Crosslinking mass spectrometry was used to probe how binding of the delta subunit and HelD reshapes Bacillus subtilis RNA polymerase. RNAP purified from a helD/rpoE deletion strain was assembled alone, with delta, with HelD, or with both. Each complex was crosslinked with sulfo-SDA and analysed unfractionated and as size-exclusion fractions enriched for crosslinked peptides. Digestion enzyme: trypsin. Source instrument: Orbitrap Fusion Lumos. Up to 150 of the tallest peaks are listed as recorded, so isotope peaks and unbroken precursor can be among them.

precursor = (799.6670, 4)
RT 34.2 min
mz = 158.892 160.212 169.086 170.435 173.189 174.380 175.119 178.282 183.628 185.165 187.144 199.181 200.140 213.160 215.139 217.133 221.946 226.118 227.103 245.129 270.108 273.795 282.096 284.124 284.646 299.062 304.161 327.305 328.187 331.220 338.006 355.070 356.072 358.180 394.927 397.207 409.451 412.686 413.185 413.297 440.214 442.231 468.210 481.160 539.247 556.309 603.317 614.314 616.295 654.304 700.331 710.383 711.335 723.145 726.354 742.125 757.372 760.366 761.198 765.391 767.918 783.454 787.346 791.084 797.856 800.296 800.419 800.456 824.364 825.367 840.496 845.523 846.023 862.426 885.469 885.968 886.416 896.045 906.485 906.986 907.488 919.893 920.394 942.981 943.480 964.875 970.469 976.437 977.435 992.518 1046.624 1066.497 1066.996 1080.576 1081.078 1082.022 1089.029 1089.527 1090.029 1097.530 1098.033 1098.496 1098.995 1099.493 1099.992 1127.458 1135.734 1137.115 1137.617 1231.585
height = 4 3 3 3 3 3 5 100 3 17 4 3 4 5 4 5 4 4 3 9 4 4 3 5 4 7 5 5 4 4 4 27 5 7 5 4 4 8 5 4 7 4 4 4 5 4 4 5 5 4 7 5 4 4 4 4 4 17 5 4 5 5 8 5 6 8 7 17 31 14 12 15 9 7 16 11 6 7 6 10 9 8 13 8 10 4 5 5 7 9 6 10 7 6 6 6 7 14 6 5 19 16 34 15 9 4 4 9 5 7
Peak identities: none made
Leading candidate: unidentified